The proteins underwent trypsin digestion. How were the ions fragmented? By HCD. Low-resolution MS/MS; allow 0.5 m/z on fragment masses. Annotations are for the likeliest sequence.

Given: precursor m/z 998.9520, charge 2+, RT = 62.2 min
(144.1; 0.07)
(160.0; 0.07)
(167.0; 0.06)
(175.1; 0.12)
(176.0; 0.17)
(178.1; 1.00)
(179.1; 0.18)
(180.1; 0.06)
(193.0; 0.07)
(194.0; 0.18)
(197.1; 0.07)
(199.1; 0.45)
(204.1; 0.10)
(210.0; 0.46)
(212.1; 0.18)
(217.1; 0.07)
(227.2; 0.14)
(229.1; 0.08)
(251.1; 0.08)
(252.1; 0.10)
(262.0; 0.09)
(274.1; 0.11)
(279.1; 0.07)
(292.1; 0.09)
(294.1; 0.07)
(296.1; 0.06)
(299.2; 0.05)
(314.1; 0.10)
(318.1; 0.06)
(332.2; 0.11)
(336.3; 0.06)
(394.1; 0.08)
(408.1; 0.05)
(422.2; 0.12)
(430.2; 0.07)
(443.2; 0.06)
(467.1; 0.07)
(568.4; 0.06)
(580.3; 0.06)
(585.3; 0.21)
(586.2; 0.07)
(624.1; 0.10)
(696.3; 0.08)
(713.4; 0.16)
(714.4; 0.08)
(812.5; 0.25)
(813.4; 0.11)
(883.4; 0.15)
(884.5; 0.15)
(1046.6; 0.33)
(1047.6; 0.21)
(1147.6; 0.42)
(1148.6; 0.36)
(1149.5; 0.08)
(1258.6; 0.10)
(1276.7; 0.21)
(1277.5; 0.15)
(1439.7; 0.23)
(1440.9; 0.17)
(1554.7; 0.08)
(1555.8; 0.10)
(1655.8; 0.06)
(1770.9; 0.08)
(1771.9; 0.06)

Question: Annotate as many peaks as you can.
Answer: [(175.1, "y1 +R"), (422.2, "y3 +SC[Carbamidomethyl]"), (585.3, "y4 +Y"), (713.4, "y5 +Q"), (812.5, "y6 +V"), (883.4, "y7 +A"), (1046.6, "y8 +Y"), (1147.6, "y9 +T"), (1276.7, "y10 +E"), (1439.7, "y11 +Y"), (1554.7, "y12 +D"), (1655.8, "y13 +T"), (1770.9, "y14 +D"), (227.2, "b2 +II"), (443.2, "b4 +DT"), (318.1, "y2-NH3"), (568.4, "y4-NH3"), (696.3, "y5-NH3"), (1258.6, "y10-H2O"), (199.1, "a2"), (314.1, "a3"), (586.2, "y4 13C"), (714.4, "y5 13C"), (813.4, "y6 13C"), (1047.6, "y8 13C"), (1148.6, "y9 13C"), (1277.5, "y10 13C"), (1440.9, "y11 13C"), (1771.9, "y14 13C")]

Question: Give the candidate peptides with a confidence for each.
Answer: IIDTDYETYAVQYSC[Carbamidomethyl]R
Confidence: secure, 99%

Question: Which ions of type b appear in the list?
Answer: b2 and b4.